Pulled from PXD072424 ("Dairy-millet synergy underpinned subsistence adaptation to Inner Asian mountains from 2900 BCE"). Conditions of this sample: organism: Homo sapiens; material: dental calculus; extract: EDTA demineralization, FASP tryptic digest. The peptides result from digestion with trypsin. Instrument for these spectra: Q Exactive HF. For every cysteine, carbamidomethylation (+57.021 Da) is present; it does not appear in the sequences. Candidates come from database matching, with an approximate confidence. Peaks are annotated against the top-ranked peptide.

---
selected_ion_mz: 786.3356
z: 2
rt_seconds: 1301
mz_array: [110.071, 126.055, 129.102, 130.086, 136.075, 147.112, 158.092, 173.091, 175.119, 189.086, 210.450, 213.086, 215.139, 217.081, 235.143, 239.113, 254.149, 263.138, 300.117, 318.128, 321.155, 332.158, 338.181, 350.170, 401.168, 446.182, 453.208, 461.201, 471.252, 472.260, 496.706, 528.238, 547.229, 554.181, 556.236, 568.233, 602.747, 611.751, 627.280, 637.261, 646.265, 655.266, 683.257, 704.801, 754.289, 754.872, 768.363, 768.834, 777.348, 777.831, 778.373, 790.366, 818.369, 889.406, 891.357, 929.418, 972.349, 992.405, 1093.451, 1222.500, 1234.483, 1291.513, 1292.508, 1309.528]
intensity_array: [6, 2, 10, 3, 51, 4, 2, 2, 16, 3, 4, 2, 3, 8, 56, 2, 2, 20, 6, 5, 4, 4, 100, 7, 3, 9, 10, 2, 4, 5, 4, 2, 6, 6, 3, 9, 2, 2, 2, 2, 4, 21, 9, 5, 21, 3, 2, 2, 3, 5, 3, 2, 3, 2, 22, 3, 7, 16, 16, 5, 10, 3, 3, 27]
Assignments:
mz,ion
175.119,y1 +R
338.181,y2 +Y
453.208,y3 +D
568.233,y4 +N[+0.9840]
683.257,y5 +D
891.357,y7 +HA
446.182,y7^2
992.405,y8 +T
496.706,y8^2
1093.451,y9 +T
547.229,y9^2
1222.500,y10 +E
611.751,y10^2
1309.528,y11 +S
655.266,y11^2
704.801,y12^2 +V
263.138,b2 +YV
350.170,b3 +S
818.369,b7
889.406,b8 +A
1234.483,b11 +DN[+0.9840]D
158.092,y1-NH3
321.155,y2-NH3
602.747,y10-H2O^2
1291.513,y11-H2O
1292.508,y11-NH3
646.265,y11-H2O^2
332.158,b3-H2O
461.201,b4-H2O
235.143,a2
790.366,a7
189.086,internal-SE-CO
217.081,internal-SE
239.113,internal-TH
300.117,internal-SET-H2O
318.128,internal-SET
110.071,immonium H
136.075,immonium Y
Shortlist:
- YVSETTHADN[+0.9840]DYR (confidence 0.99)
PTMs: deamidation on N10
Precursor neutral mass: 1570.657 Da